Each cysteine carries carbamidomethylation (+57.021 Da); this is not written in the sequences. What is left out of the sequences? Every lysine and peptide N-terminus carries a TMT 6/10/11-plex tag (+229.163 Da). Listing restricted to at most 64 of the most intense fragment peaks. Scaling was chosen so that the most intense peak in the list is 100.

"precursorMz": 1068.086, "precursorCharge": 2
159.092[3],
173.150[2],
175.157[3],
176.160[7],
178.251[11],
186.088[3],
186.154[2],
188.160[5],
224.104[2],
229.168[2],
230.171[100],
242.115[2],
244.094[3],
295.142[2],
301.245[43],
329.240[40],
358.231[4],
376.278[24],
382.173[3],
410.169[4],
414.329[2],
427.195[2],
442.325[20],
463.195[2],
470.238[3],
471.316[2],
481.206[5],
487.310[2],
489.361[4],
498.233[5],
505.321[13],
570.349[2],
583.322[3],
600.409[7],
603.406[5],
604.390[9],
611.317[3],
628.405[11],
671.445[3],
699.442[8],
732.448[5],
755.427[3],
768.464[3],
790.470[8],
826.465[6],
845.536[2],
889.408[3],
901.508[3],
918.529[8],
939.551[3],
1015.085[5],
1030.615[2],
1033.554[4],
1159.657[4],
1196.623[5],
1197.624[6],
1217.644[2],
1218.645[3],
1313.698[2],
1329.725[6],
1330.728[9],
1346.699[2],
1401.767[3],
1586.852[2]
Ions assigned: 230.171 [tag ion]; 301.245 [a1]; 329.240 [b1]; 376.278 [y1]; 505.321 [y2]; 604.390 [y3]; 918.529 [y5]; 790.470 [y4]; 1197.624 [y7 iso1]; 826.465 [b7]; 498.233 [int(PGSANA)]; 1196.623 [y7]; 1033.554 [y6]; 755.427 [b6]; 159.092 [Imm-W]; 901.508 [y5-NH3]; 1218.645 [b10 iso1]; 939.551 [b8]; 427.195 [int(PGSAN)]; 1217.644 [b10]; 242.115 [int(PGS)]; 570.349 [b4]; 487.310 [y2-H2O]; 224.104 [int(PGS-H2O)]
Call: VPGSANALYDQWVEK (confident, 99%)
Calculated monoisotopic mass: 2134.1464 Da | Matched intensity: 63% | Backbone bonds with an ion: 11 of 14 | Species: Desulfitobacterium hafniense | Measured neutral mass: 2134.157 Da | Order not fixed by the main ion series: P2-S4, A5-N6

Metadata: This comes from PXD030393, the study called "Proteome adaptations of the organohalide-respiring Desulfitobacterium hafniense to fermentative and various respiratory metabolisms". The sample was prepared from Desulfitobacterium hafniense DCB-2. The sample: strain: DCB-2; material: cells; extract: OFF-Gel peptide fraction; fraction: 02. Digestion enzyme: trypsin. Data were collected with HCD fragmentation on Orbitrap Fusion Lumos.